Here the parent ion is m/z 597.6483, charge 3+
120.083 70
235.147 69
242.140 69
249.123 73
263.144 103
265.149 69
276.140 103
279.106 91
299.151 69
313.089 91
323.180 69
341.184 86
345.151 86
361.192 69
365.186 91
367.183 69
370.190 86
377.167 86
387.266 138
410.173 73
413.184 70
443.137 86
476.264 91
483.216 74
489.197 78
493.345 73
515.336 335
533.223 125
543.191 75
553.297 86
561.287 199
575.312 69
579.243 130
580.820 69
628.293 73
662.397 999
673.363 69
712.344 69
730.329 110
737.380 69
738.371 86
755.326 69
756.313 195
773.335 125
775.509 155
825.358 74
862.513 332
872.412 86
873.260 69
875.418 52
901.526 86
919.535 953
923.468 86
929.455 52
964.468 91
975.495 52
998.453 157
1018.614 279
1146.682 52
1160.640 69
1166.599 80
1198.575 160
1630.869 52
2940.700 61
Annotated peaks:
mz,ion
387.266,y3
515.336,y4
662.397,y5
862.513,y7
919.535,y8
1018.614,y9
1146.682,y10
773.335,b8
872.412,b9
901.526,y8-H2O
1630.869,y15-H2O
755.326,b8-H2O
756.313,b8-NH3
998.453,b11-H2O
120.083,imm F
Potential peptides:
1) AAVDSNSQVGSIFQVLR	fairly high, 90%
Modifications: none; Elemental formula: C77H127N23O26; Mass error: -5.1 ppm; Explained intensity: 49%; Backbone bonds with an ion: 7 of 16; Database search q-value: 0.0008; Observed mass: 1789.923 Da; Residues the ladder does not order: A1-S7, S11-I12, V15-R17

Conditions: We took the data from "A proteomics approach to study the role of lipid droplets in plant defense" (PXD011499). The sample derives from Arabidopsis thaliana. Leaves ground in sucrose buffer, filtered, lipid droplets floated by two ultracentrifugations at 100,000 g and concentrated; proteins digested and analysed by LC-MS/MS on a TripleTOF 5600. Conditions of this sample: material: leaf lipid droplets. The digestion used trypsin. Data acquired on TripleTOF 5600.